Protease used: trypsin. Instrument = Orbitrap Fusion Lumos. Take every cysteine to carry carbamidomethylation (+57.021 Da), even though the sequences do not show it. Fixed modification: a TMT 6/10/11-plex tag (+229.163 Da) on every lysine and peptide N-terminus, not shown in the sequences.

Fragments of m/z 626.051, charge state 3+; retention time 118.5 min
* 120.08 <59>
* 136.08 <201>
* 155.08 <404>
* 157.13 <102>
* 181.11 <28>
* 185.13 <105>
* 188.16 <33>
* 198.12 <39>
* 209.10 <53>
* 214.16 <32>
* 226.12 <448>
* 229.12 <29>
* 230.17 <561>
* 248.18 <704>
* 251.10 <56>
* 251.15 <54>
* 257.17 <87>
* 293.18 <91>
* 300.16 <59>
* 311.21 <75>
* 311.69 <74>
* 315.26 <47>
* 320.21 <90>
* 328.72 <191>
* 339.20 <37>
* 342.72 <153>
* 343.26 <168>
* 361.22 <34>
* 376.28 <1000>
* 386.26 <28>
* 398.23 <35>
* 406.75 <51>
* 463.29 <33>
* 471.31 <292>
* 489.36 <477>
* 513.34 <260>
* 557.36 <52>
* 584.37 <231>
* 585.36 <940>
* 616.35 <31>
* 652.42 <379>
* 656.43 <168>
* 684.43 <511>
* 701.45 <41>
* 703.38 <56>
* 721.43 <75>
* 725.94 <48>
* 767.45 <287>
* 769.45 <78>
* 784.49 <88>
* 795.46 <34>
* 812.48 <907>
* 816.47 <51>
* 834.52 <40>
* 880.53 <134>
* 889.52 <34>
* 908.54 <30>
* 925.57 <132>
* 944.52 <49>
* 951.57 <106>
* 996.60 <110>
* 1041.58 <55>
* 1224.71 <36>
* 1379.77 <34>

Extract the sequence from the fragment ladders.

The precursor appears at m/z 626.051 with charge 3+; its neutral mass is 1875.131 Da.

y ladder as read from the C-terminus, with water plus a proton (19.018) as the base:
y1 376.28: +357.26 = K(+229.16)
y2 489.36: +113.08 = L/I
y3 652.42: +163.06 = Y
y4 767.45: +115.03 = D
y5 880.53: +113.08 = L/I
y6 951.57: +71.04 = A
Mass difference, last y ion to MH+: 924.57 = a stretch that the mass alone does not identify

b ions in order from the N-terminus, measured from a proton (1.007):
b1 343.26: +342.25 = L/I with the terminal +229.16
b2 471.31: +128.05 = Q
b3 585.36: +114.05 = N
b4 684.43: +99.07 = V
b5 812.48: +128.05 = Q
b6 925.57: +113.09 = L/I
b7 996.60: +71.03 = A
b9 1224.71: +228.11 = maybe D + L/I, or E + V, or M + P; order not shown
Step from the final b ion to the whole peptide (MH+ - H2O): 633.42 = a stretch that the mass alone does not identify

Sequence matched: LQNVQIALDYLK (theoretical mass 1875.124 Da). The ladders do not distinguish L from I.

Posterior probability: 99%
Fragment assignments: 376.28 [y(1)], 489.36 [y(2)], 652.42 [y(3)], 767.45 [y(4)], 880.53 [y(5)], 951.57 [y(6)], 343.26 [b(1)], 471.31 [b(2)], 585.36 [b(3)], 684.43 [b(4)], 812.48 [b(5)], 925.57 [b(6)], 996.60 [b(7)], 1224.71 [b(9)], 795.46 [b(5)-NH3], 908.54 [b(6)-NH3], 315.26 [a(1)], 557.36 [a(3)], 656.43 [a(4)], 784.49 [a(5)], 157.13 [int IA-CO], 185.13 [int IA], 229.12 [int LD], 300.16 [int ALD], 136.08 [imm(Y)], 230.17 [intact tag]